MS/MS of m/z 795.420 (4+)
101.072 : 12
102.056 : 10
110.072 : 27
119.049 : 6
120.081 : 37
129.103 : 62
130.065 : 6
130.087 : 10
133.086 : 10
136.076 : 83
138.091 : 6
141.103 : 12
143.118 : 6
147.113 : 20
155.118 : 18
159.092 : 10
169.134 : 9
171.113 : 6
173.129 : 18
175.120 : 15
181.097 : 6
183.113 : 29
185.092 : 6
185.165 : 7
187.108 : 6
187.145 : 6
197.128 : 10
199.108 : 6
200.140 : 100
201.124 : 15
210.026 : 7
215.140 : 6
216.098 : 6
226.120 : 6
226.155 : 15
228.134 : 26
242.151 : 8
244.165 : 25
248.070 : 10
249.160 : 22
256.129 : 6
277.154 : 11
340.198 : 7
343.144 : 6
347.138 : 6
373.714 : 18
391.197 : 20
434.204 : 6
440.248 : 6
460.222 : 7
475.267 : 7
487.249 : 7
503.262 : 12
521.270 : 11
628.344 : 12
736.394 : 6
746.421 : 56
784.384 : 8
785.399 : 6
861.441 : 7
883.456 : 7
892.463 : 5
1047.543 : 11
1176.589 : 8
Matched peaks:
147.11	y1 +K
244.17	y2 +P
521.27	y4 +NY
746.42	y6 +PK
373.71	y6^2+
861.44	y7 +D
1047.54	y9 +SV
1176.59	y10 +E
228.13	b2 +NL
391.20	b3 +Y
129.10	y1-H2O
130.09	y1-NH3
226.16	y2-H2O
503.26	y4-H2O
487.25	b4-NH3
200.14	a2
171.11	internal PT-CO
173.13	internal LS-CO
181.10	internal PT-H2O
183.11	internal LS-H2O
187.11	internal SV
187.15	internal TL-CO
197.13	internal TL-H2O
199.11	internal PT
201.12	internal LS
215.14	internal TL
242.15	internal LQ
248.07	internal SC(cam)
249.16	internal LY-CO
277.15	internal LY
340.20	internal PKN
347.14	internal SC(cam)V
440.25	internal PTLQ
460.22	internal LSC(cam)V
101.07	imm. Q
102.06	imm. E
136.08	imm. Y
Best candidate: NLYLSC(cam)VLKDDKPTLQLESVDPKNYPK isolated at M+1 - probable, 90%
Share of listed intensity explained: 73% | Bond coverage: 9 of 26 | Source protein: Interleukin-1 beta (IL1B, P01584) | Species: Homo sapiens | Precursor neutral mass: 3177.651 Da (M+1 peak) | Residues whose order the peaks leave open: N1-L2, L4-L17, S19-V20, P22-K23, N24-Y25

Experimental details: Species sampled: Homo sapiens. Sample details: material: peripheral blood mononuclear cells; treatment: inflammatory stimulation plus dexamethasone; extract: cytoplasmic proteins. Proteolysis: trypsin. Fragmented by HCD.